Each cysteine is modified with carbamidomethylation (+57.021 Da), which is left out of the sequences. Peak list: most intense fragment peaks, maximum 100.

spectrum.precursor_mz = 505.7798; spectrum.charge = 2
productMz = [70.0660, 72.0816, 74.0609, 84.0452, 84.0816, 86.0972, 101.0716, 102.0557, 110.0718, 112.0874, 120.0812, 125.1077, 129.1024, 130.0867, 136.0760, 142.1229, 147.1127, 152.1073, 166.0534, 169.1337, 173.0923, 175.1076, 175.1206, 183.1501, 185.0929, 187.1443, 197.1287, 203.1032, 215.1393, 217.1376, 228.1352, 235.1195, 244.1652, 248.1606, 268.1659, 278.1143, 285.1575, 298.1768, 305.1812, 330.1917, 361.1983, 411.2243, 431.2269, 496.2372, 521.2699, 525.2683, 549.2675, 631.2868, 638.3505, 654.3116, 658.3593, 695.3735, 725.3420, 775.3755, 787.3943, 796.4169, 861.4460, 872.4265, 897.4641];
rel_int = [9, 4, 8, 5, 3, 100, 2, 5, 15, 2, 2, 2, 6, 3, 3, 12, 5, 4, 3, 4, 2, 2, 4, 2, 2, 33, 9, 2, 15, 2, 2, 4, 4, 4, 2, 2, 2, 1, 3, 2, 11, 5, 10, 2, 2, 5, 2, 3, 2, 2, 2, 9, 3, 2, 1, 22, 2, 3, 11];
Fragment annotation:
ion	m/z
y1	147.1127
y2	248.1606
y3	411.2243
y4	525.2683
y5	638.3505
y6	695.3735
y7	796.4169
y8	897.4641
b2	215.1393
y1-H2O	129.1024
y1-NH3	130.0867
b2-H2O	197.1287
b3-H2O	298.1768
a2	187.1443
internal-TT-CO	175.1076
internal-TT-H2O	185.0929
internal-TT	203.1032
internal-IN	228.1352
internal-NY	278.1143
internal-GIN	285.1575
T immonium	74.0609
K-NH3 immonium	84.0816
L/I immonium	86.0972
Y immonium	136.0760
ID: ITTGINYTK
How sure: confident
PTMs: none
Chemical formula: C45H75N11O15
Calculated monoisotopic mass: 1009.5444 Da
Intensity explained: 65%
Bond coverage: 8 of 8
Taxon: Paracoccus denitrificans

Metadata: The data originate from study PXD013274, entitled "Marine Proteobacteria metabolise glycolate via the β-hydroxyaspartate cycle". Taxonomy: Paracoccus denitrificans PD1222. The peptides come from proteins digested with trypsin. Instrument: Q Exactive.